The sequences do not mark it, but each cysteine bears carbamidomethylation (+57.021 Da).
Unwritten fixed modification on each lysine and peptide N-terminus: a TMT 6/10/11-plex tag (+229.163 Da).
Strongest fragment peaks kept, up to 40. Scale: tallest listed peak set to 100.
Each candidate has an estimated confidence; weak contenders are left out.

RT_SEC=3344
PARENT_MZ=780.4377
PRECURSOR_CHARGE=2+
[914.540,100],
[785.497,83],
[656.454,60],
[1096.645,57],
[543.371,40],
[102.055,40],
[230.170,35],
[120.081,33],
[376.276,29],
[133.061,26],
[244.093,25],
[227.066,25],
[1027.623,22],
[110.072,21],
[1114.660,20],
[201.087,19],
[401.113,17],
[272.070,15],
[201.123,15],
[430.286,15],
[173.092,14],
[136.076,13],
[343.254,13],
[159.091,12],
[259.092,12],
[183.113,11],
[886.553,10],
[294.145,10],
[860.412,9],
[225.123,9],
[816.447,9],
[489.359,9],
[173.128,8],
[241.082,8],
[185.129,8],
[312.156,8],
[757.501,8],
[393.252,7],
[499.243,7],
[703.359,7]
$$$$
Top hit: LSLLEELSLAEN
How sure: 99%
Mods: only the fixed ones
Chemical formula: C66[13C]4H119N14[15N]O24
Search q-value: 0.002
Protein: Mimecan (OGN, P20774)
Position in protein: 166-177
Species: Homo sapiens
Residues the ladder does not order: L9-E11
Labelled peaks:
mz,ion
102.06,immonium E
133.06,y1
173.09,AE-CO internal
173.13,SL-CO internal
183.11,SL-H2O internal
185.13,LA internal
201.09,AE internal
201.12,SL internal
230.17,cleaved tag
241.08,EE-H2O internal
244.09,y2-H2O
259.09,EE internal
343.25,b1
430.29,b2
543.37,b3
656.45,b4
757.50,a5
785.50,b5
914.54,b6
1027.62,b7
1096.65,b8-H2O
1114.66,b8

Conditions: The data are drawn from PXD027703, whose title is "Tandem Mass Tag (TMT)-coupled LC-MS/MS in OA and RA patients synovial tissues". Organism: Homo sapiens. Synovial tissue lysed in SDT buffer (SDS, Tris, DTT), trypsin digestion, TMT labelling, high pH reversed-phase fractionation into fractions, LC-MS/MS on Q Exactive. Sample details: run type: fraction series; material: synovial tissue; mixed groups: rheumatoid arthritis pools and osteoarthritis pools; extract: high pH reversed-phase peptide fraction. The protein sample was treated with trypsin for digestion. Acquired on Q Exactive with HCD.